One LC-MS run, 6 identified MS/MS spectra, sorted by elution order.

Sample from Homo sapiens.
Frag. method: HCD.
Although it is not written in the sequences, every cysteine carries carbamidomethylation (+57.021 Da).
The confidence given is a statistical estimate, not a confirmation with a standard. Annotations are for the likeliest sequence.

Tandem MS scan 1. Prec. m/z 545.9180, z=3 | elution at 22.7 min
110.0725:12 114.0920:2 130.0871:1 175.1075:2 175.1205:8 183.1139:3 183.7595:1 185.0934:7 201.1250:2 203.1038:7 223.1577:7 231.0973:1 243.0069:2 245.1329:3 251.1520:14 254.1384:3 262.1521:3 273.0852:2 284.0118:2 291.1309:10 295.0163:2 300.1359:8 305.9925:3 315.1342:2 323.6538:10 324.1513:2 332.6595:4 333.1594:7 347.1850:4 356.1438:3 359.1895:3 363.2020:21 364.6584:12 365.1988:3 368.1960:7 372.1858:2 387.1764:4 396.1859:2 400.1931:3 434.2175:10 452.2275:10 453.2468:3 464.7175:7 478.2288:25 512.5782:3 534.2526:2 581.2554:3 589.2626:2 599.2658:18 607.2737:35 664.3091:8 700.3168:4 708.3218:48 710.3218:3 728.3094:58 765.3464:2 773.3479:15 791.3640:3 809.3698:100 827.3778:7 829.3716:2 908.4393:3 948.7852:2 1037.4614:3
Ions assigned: 175.1205 = y(1) +R, 262.1521 = y(2) +S, 363.2020 = y(3) +T, 478.2288 = y(4) +D, 607.2737 = y(5) +E, 708.3218 = y(6) +T, 809.3698 = y(7) +T, 908.4393 = y(8) +V, 251.1520 = b(2) +HL, 365.1988 = b(3) +N, 452.2275 = b(4) +S, 599.2658 = b(5) +M(ox), 300.1359 = b(5)++, 728.3094 = b(6) +E, 364.6584 = b(6)++, 827.3778 = b(7) +V, 464.7175 = b(8)++ +T, 589.2626 = y(5)-H2O, 791.3640 = y(7)-H2O, 396.1859 = y(7)-H2O++, 347.1850 = b(3)-H2O, 434.2175 = b(4)-H2O, 581.2554 = b(5)-H2O, 291.1309 = b(5)-H2O++, 664.3091 = b(6)-CH4SO, 356.1438 = b(6)-NH3++, 223.1577 = a(2), 700.3168 = a(6), 175.1075 = int(TT-CO), 183.1139 = int(VT-H2O), 185.0934 = int(TT-H2O), 201.1250 = int(VT), 203.1038 = int(TT), 231.0973 = int(TE), 110.0725 = immonium H
Best match: HLNSM(ox)EVTTEDTSR, probability 99%
Calculated monoisotopic mass: 1634.7206 Da; Intensity explained: 83%; Protein match: Uncharacterized protein C11orf24 (C11orf24, Q96F05); Protein's organism: Homo sapiens

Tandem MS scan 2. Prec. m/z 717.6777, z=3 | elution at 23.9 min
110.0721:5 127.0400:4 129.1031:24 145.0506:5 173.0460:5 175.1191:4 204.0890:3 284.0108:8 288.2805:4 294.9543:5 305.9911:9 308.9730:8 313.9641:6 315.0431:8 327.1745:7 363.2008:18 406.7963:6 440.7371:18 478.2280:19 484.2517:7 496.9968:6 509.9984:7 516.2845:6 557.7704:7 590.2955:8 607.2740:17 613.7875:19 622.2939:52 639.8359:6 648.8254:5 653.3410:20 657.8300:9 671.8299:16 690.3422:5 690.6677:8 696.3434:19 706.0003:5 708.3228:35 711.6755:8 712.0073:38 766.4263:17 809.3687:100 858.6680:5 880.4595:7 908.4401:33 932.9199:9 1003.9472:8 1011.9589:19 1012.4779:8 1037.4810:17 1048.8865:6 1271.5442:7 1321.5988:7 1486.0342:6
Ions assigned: 175.1191 = y(1) +R, 363.2008 = y(3) +TS, 478.2280 = y(4) +D, 607.2740 = y(5) +E, 708.3228 = y(6) +T, 809.3687 = y(7) +T, 908.4401 = y(8) +V, 1037.4810 = y(9) +E, 1271.5442 = y(11) +SM(ox), 932.9199 = y(17)++, 1011.9589 = y(19)++ +GT, 516.2845 = b(6), 653.3410 = b(7) +H, 327.1745 = b(7)++, 766.4263 = b(8) +L, 880.4595 = b(9) +N, 440.7371 = b(9)++, 484.2517 = b(10)++ +S, 557.7704 = b(11)++ +M(ox), 622.2939 = b(12)++ +E, 671.8299 = b(13)++ +V, 1321.5988 = y(12)-CH4SO, 613.7875 = b(12)-NH3++, 696.3434 = precursor-CH4SO+++, 711.6755 = precursor-H2O+++, 712.0073 = precursor-NH3+++, 110.0721 = immonium H
Best match: KGTSAAHLNSM(ox)EVTTEDTSR, probability 99%
Calculated monoisotopic mass: 2149.9910 Da; Intensity explained: 74%; Protein match: Uncharacterized protein C11orf24 (C11orf24, Q96F05); Protein's organism: Homo sapiens

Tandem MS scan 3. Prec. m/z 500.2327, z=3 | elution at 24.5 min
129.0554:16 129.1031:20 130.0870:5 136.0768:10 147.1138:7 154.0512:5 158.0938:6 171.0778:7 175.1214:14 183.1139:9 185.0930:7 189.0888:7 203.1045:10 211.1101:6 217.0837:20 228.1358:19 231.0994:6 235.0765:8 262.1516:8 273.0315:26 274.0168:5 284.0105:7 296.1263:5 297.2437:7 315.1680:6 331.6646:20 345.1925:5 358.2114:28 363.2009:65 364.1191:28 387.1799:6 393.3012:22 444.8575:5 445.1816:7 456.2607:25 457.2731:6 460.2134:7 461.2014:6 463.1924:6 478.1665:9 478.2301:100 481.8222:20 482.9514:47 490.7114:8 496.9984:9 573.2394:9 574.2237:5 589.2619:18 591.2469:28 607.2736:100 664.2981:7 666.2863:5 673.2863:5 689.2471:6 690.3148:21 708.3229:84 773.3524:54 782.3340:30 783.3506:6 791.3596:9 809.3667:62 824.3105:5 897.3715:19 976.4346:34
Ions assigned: 175.1214 = y(1) +R, 262.1516 = y(2) +S, 363.2009 = y(3) +T, 478.2301 = y(4) +D, 607.2736 = y(5) +E, 708.3229 = y(6) +T, 809.3667 = y(7) +T, 228.1358 = b(2) +LN, 315.1680 = b(3) +S, 591.2469 = b(5) +M(ox)E, 690.3148 = b(6) +V, 791.3596 = b(7) +T, 158.0938 = y(1)-NH3, 345.1925 = y(3)-H2O, 460.2134 = y(4)-H2O, 461.2014 = y(4)-NH3, 231.0994 = y(4)-NH3++, 589.2619 = y(5)-H2O, 211.1101 = b(2)-NH3, 445.1816 = b(4)-NH3, 573.2394 = b(5)-H2O, 574.2237 = b(5)-NH3, 673.2863 = b(6)-NH3, 773.3524 = b(7)-H2O, 171.0778 = int(TS-H2O), 185.0930 = int(TT-H2O), 189.0888 = int(TS), 203.1045 = int(TT), 217.0837 = int(DT), 235.0765 = int(SM(ox)), 364.1191 = int(SM(ox)E), 478.1665 = int(NSM(ox)E)
Best match: LNSM(ox)EVTTEDTSR, probability 99%
Calculated monoisotopic mass: 1497.6617 Da; Intensity explained: 63%; Protein match: Uncharacterized protein C11orf24 (C11orf24, Q96F05); Protein's organism: Homo sapiens

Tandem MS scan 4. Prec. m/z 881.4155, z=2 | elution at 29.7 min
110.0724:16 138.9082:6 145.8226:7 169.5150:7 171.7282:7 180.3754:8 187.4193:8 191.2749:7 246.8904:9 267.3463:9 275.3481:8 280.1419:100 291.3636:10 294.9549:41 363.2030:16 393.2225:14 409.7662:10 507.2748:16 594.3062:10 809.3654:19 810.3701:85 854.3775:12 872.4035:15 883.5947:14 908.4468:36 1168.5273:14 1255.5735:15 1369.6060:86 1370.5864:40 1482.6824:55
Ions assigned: 363.2030 = y(3) +TSR, 809.3654 = y(7), 908.4468 = y(8) +V, 1168.5273 = y(10) +ME, 1255.5735 = y(11) +S, 1369.6060 = y(12) +N, 1482.6824 = y(13) +L, 810.3701 = y(14)++ +H, 280.1419 = b(3) +AAH, 393.2225 = b(4) +L, 507.2748 = b(5) +N, 594.3062 = b(6) +S, 854.3775 = b(8) +ME, 872.4035 = precursor-H2O++, 110.0724 = immonium H
Best match: AAHLNSMEVTTEDTSR, probability 99%
Calculated monoisotopic mass: 1760.7999 Da; Intensity explained: 73%; Protein match: Uncharacterized protein C11orf24 (C11orf24, Q96F05); Protein's organism: Homo sapiens

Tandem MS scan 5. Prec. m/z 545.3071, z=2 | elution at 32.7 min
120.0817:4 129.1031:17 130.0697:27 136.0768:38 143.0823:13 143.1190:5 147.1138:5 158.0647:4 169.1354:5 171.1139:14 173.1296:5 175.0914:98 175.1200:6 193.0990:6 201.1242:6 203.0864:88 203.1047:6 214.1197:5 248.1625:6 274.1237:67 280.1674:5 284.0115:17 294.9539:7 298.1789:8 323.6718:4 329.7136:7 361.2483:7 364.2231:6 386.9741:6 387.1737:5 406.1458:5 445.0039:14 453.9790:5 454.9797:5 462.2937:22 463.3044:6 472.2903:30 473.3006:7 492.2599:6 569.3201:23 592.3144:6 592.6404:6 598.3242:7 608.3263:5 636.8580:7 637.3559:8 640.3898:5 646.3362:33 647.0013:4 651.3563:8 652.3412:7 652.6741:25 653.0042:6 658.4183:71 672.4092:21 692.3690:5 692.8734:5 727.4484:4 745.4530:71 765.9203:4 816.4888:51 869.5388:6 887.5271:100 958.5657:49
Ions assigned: 147.1138 = y(1) +K, 248.1625 = y(2) +T, 361.2483 = y(3) +L, 462.2937 = y(4) +T, 658.4183 = y(6) +PV, 329.7136 = y(6)++, 745.4530 = y(7) +S, 816.4888 = y(8) +A, 887.5271 = y(9) +A, 958.5657 = y(10) +A, 203.0864 = b(2) +MA, 274.1237 = b(3) +A, 129.1031 = y(1)-H2O, 364.2231 = y(7)-H2O++, 175.0914 = a(2), 143.0823 = int(AA), 173.1296 = int(VT-CO), 201.1242 = int(VT), 214.1197 = int(AAA), 280.1674 = int(PVT-H2O), 298.1789 = int(PVT)
Best match: MAAASPVTLTK, probability 99%
Calculated monoisotopic mass: 1088.5900 Da; Intensity explained: 62%; Protein match: Uncharacterized protein C11orf24 (C11orf24, Q96F05); Protein's organism: Homo sapiens

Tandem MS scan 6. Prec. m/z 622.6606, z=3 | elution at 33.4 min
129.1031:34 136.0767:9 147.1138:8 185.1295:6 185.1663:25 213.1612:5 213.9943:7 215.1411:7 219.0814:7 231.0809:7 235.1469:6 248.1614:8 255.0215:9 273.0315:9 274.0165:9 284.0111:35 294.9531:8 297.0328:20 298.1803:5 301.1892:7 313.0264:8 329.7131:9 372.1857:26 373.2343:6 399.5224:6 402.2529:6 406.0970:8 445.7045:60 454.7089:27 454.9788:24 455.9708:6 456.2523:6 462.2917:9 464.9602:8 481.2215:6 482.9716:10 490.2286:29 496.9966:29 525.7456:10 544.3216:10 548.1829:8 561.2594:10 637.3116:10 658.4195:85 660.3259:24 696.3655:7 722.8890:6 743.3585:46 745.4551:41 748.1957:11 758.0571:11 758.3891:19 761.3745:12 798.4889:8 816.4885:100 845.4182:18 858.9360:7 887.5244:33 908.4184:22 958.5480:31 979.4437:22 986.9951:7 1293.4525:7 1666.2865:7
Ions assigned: 147.1138 = y(1) +K, 248.1614 = y(2) +T, 462.2917 = y(4) +TL, 658.4195 = y(6) +PV, 329.7131 = y(6)++, 745.4551 = y(7) +S, 373.2343 = y(7)++, 816.4885 = y(8) +A, 887.5244 = y(9) +A, 561.2594 = b(5), 660.3259 = b(6) +V, 761.3745 = b(7) +T, 908.4184 = b(8) +M(ox), 454.7089 = b(8)++, 979.4437 = b(9) +A, 490.2286 = b(9)++, 525.7456 = b(10)++ +A, 129.1031 = y(1)-H2O, 798.4889 = y(8)-H2O, 743.3585 = b(7)-H2O, 372.1857 = b(7)-H2O++, 445.7045 = b(8)-H2O++, 481.2215 = b(9)-H2O++, 215.1411 = int(TL), 219.0814 = int(M(ox)A), 298.1803 = int(PVT)
Best match: KTSEDVTM(ox)AAASPVTLTK, probability 99%
Calculated monoisotopic mass: 1864.9452 Da; Intensity explained: 60%; Protein match: Uncharacterized protein C11orf24 (C11orf24, Q96F05); Protein's organism: Homo sapiens